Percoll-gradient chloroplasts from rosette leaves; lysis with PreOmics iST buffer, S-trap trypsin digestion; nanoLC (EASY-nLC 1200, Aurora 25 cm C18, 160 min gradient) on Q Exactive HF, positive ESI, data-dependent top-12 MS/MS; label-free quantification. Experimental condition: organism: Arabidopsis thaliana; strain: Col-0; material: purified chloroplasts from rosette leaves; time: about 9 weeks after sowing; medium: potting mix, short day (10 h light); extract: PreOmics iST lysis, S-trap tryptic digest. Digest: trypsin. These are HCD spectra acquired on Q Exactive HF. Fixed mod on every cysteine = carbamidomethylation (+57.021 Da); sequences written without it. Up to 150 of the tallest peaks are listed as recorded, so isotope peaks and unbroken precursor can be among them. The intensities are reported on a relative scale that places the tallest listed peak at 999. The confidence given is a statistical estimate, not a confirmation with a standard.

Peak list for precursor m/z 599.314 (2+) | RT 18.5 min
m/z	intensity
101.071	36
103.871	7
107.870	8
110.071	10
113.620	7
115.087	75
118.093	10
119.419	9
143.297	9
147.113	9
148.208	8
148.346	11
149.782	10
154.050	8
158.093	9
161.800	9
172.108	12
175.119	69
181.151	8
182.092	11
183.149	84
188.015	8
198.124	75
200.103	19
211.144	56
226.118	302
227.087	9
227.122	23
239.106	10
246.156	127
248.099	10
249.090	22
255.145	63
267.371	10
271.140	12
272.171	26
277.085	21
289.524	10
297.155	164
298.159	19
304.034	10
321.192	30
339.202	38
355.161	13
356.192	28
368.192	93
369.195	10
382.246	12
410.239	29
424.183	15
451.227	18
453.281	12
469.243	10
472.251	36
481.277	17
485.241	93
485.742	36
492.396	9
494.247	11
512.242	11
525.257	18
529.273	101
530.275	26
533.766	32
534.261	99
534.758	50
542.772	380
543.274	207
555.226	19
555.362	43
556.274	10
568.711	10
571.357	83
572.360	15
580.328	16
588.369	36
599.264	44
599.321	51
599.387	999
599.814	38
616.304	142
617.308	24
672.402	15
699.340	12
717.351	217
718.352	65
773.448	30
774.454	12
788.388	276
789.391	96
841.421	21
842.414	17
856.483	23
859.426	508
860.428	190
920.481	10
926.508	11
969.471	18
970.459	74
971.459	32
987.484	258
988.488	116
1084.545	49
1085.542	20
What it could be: {"IPQAATSGPEAR": 0.99}
PTMs: none
Molecular formula: C50H84N16O18
Explained intensity: 69%
Annotation: immonium Q 101.071, y(1)-NH3 158.093, int QA-CO 172.108, y(1) 175.119, a(2) 183.149, int PQ-CO 198.124, int QA 200.103, b(2) 211.144, int PQ 226.118, int PQ iso1 227.122, y(2) 246.156, int QAA 271.140, int PQA 297.155, int PQA iso1 298.159, b(3)-H2O 321.192, b(3) 339.202, int GPEA 355.161, int PQAA 368.192, int PQAA iso1 369.195, a(4) 382.246, b(4) 410.239, a(5) 453.281, int PQAAT 469.243, y(4) 472.251, b(5) 481.277, y(10)-H2O++ 485.241, y(10)-H2O++ iso1 485.742, y(10)++ 494.247, y(5)-NH3 512.242, y(5) 529.273, y(5) iso1 530.275, y(11)-H2O++ 533.766, y(11)-NH3++ 534.261, y(11)-NH3++ iso1 534.758, y(11)++ 542.772, y(11)++ iso1 543.274, int PQAATS 556.274, y(6) 616.304, y(6) iso1 617.308, y(7)-H2O 699.340, y(7) 717.351, y(7) iso1 718.352, y(8) 788.388, y(8) iso1 789.391, y(9)-H2O 841.421, y(9) 859.426, y(9) iso1 860.428, y(10)-H2O 969.471, y(10)-NH3 970.459, y(10)-NH3 iso1 971.459, y(10) 987.484, y(10) iso1 988.488, y(11) 1084.545, y(11) iso1 1085.542